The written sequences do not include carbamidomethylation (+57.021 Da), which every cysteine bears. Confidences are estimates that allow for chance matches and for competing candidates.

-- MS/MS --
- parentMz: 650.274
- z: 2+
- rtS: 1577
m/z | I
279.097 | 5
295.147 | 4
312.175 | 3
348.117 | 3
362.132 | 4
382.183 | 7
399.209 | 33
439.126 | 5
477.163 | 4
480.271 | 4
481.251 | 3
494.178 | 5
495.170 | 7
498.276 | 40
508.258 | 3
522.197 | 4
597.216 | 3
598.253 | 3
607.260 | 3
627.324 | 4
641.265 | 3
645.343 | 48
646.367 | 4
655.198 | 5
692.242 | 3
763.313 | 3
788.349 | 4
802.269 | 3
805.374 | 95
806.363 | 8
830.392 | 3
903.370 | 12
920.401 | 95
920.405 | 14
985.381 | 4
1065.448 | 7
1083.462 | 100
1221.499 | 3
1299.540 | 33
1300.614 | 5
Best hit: SEYDCFVSHR
How sure: firm
Elemental formula: C55H78N16O19S
Matched intensity: 75%
Observed mass: 1298.533 Da
Peak identities: 312.175 = y2+ | 399.209 = y3+ | 498.276 = y4+ | 645.343 = y5+ | 805.374 = y6+ | 920.405 = y7+ | 1083.462 = y8+ | 495.170 = b4+ | 655.198 = b5+ | 802.269 = b6+ | 295.147 = y2-NH3+ | 382.183 = y3-NH3+ | 480.271 = y4-H2O+ | 481.251 = y4-NH3+ | 788.349 = y6-NH3+ | 903.370 = y7-NH3+ | 1065.448 = y8-H2O+ | 362.132 = b3-H2O+ | 477.163 = b4-H2O+ | 641.265 = precursor-H2O++ | 1299.540 = precursor+ | 279.097 = internal YD | 439.126 = internal YDC | 522.197 = internal DCFV

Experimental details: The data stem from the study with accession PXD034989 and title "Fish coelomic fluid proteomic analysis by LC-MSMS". enzyme=trypsin. Recorded on timsTOF Pro.